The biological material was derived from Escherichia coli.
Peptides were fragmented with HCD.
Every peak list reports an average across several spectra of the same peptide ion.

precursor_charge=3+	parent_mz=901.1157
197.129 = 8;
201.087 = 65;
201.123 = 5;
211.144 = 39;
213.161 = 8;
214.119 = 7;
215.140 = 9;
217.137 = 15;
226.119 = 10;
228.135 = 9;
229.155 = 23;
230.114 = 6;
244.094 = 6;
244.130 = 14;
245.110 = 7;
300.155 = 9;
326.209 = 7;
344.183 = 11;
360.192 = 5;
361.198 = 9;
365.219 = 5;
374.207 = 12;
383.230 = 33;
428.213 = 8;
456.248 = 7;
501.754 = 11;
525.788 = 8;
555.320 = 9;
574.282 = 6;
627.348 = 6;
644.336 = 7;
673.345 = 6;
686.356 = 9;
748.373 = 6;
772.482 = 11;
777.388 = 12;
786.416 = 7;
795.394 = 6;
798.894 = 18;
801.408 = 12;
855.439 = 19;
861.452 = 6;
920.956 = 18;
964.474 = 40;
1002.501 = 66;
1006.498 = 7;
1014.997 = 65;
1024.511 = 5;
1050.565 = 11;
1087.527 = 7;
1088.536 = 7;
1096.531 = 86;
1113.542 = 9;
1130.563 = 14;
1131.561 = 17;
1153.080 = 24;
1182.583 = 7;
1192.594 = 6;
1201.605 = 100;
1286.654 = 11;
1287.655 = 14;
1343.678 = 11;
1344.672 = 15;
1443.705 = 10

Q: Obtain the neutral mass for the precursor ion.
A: 2700.325 Da, which is the difference m/z − 1.00728 multiplied by 3.

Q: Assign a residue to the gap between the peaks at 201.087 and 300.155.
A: Observed difference: 99.068. Matching residue: valine (V). Residue mass: 99.068.

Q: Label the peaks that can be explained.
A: 197.129 -> VP internal, 201.087 -> b2, 211.144 -> PL internal, 215.140 -> LT internal, 230.114 -> TQ internal, 300.155 -> b3, 374.207 -> PLY internal, 525.788 -> y9²⁺, 748.373 -> y13²⁺, 772.482 -> y7, 798.894 -> y14²⁺, 801.408 -> y21³⁺, 855.439 -> y15²⁺, 920.956 -> y16²⁺, 964.474 -> y17²⁺, 1006.498 -> y18-NH3²⁺, 1014.997 -> y18²⁺, 1050.565 -> y9, 1096.531 -> y19²⁺, 1153.080 -> y20²⁺, 1192.594 -> y21-H2O²⁺, 1201.605 -> y21²⁺

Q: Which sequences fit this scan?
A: AEVPLYTSMLTQAMDYDRILAGSR, probability 0.99